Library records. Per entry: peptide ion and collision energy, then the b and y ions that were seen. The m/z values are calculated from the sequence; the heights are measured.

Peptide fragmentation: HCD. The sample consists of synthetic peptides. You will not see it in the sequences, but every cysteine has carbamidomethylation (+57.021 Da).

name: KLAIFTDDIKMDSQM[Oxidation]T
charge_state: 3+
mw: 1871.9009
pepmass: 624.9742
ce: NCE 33
x: [120.066,242.186,267.101,313.223,426.307,573.376,638.852,674.424,696.366,739.882,789.451,803.911,856.354,904.477,1017.562,1145.656]
i: [100,40,78,37,80,42,17,14,40,31,25,15,8,81,57,8]
label: ["y1+","b2+","y2+","b3+","b4+","b5+","b11++","b6+","b12++","b13++","b7+","b14++","y7+","b8+","b9+","b10+"]

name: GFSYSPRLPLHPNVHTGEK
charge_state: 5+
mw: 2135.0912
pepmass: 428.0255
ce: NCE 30
x: [147.113,205.097,286.145,333.177,434.225,441.227,509.757,532.299,561.309,571.283,615.664,670.352,671.367,784.395,881.448]
i: [33,19,5,20,37,81,6,26,100,25,30,13,11,17,61]
label: ["y1+","b2+","y5++","y3+","y4+","y8++","y9++","y14+++","y15+++","y5+","y16+++","y6+","y12++","y7+","y8+"]

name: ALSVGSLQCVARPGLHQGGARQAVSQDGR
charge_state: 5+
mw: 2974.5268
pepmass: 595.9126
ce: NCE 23
x: [175.119,185.128,232.140,272.160,331.167,371.229,430.715,592.318,601.305,654.344,665.335,687.367,698.872,732.363,740.710,772.410,783.396,869.109]
i: [2,27,7,8,1,2,2,40,3,5,4,4,100,4,7,7,6,18]
label: ["y1+","b2+","y2+","b3+","y6++","b4+","y8++","b17+++","y12++","y19+++","y13++","y20+++","b14++","y7+","y21+++","b23+++","y22+++","y25+++"]

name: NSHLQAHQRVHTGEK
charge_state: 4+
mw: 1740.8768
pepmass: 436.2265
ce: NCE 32
x: [147.113,167.092,202.082,276.155,276.156,286.145,333.177,339.141,364.528,388.207,391.207,394.694,413.730,430.894,434.225,452.225,468.588,477.759,514.275,543.285,546.289,571.283,581.807,645.837,651.321,670.352,702.379,826.453,954.512,1091.570]
i: [100,3,6,5,5,4,17,8,7,4,3,2,3,3,37,7,11,24,20,3,25,10,20,14,14,5,18,6,5,2]
label: ["y1+","y3++","b2+","y2+","y7+++","y5++","y3+","b3+","y9+++","y10+++","b10+++","b7++","y7++","y11+++","y4+","b4+","y12+++","y8++","y13+++","y14+++","y9++","y5+","y10++","y11++","b6+","y6+","y12++","y7+","y8+","y9+"]

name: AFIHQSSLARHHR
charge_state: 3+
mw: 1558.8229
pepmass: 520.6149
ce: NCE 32
x: [175.119,219.113,312.178,332.197,438.749,449.237,469.256,478.253,482.265,546.294,556.304,597.314,614.824,671.366,684.346,693.363,744.900]
i: [23,25,2,2,5,4,3,3,21,67,3,8,100,52,3,4,5]
label: ["y1+","b2+","y2+","b3+","y7++","y3+","b4+","b9++","y8++","y9++","b10++","b5+","y10++","y11++","b6+","b12++","y12++"]